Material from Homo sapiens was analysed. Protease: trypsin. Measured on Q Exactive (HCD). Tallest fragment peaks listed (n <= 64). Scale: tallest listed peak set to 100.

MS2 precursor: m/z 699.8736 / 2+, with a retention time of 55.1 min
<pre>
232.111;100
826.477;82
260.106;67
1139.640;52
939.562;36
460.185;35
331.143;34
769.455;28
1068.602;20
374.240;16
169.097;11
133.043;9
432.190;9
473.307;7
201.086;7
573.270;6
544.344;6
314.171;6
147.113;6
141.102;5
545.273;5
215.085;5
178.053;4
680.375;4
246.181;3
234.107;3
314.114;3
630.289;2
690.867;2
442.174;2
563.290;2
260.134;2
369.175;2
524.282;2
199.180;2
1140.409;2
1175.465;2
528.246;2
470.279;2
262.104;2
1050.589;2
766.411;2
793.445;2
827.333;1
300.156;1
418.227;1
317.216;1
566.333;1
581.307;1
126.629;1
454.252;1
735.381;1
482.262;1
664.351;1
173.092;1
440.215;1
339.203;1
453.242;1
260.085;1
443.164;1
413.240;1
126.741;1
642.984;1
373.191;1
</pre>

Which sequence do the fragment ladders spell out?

The precursor ion at m/z 699.8736 carries charge 2+, so its neutral mass is 1397.733 Da.

Here is the y series, read from the C-terminus and starting from water plus a proton (19.018):
y1 147.113: +128.095 = K
y2 246.181: +99.068 = V
y3 317.216: +71.035 = A
y4 374.240: +57.024 = G
y5 473.307: +99.067 = V
y6 544.344: +71.037 = A
y8 769.455: +225.111 = possibly P + Q (order not shown)
y9 826.477: +57.022 = G
y10 939.562: +113.085 = L/I
y11 1068.602: +129.040 = E
y12 1139.640: +71.038 = A
From: last y ion; to: whole peptide (MH+); difference: 259.10 = possibly C(+57.02) + V, or M + Q (order not shown)

The b ions, taken from the N-terminus, build up from a proton (1.007):
b2 260.106: +259.099 = possibly C(+57.02) + V, or M + Q (order not shown)
b3 331.143: +71.037 = A
b4 460.185: +129.042 = E
b5 573.270: +113.085 = L/I
b6 630.289: +57.019 = G

Putting the steps together: (259.099 Da)AELG(225.111 Da)AVGAVK. This is not a full sequence. Mass does not tell L from I, so L stands for either.

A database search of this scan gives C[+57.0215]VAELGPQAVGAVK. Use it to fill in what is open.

- C[+57.0215]V: calculated 259.099, observed 259.099
- PQ: calculated 225.111, observed 225.111
Peptide mass: 1397.734 Da (calculated).

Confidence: 99%
Fragment matches: a1 (133.04); y1 (147.11); internal AE-CO (173.09); internal AE (201.09); a2 (232.11); y2 (246.18); b2 (260.11); internal VAE (300.16); internal AEL (314.17); y3 (317.22); b3 (331.14); y4 (374.24); internal VAEL (413.24); a4 (432.19); b4-H2O (442.17); internal PQAVG (453.24); b4 (460.19); y10²⁺ (470.28); y5 (473.31); internal PQAVGA (524.28); y6 (544.34); a5 (545.27); b5 (573.27); b6 (630.29); parent-H2O²⁺ (690.87); y8 (769.46); y9 (826.48); y10 (939.56); y11-H2O (1050.59); y11 (1068.60); y12 (1139.64)